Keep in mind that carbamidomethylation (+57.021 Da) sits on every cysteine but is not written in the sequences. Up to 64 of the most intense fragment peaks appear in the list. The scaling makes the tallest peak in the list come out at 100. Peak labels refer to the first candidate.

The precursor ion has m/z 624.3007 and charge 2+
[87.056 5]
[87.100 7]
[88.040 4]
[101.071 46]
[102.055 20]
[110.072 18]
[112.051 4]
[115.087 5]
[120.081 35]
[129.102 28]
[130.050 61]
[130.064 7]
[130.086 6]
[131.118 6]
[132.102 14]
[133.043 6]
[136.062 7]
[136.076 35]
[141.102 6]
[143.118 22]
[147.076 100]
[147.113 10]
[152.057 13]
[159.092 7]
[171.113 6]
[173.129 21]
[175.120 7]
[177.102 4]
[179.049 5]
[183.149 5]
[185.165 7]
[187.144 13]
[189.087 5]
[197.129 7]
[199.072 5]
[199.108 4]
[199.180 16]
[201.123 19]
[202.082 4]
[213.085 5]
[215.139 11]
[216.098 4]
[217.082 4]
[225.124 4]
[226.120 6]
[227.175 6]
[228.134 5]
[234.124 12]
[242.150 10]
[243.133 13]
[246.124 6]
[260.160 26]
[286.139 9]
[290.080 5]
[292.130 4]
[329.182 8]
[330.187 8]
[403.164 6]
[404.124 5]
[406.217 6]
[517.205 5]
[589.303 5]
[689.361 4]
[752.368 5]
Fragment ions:
147.076	y1
260.160	y2
242.150	b2
130.050	y1-NH3
243.133	y2-NH3
225.124	b2-NH3
403.164	int. CEL
404.124	int. ENC
517.205	int. NCEL
87.056	imm. N
101.071	imm. Q
102.055	imm. E
133.043	imm. C(cam)
Best hit: LQTENCELLQ (35%)
Measured neutral mass: 1246.587 Da

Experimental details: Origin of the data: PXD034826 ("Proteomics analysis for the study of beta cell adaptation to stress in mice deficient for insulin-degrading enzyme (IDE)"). The sample derives from Mus musculus. Sample conditions: strain: NOD; material: pancreatic islets. The protease here was trypsin. The instrument used was timsTOF. Fragment m/z values are singly charged equivalents where a charge could be assigned, and as recorded otherwise.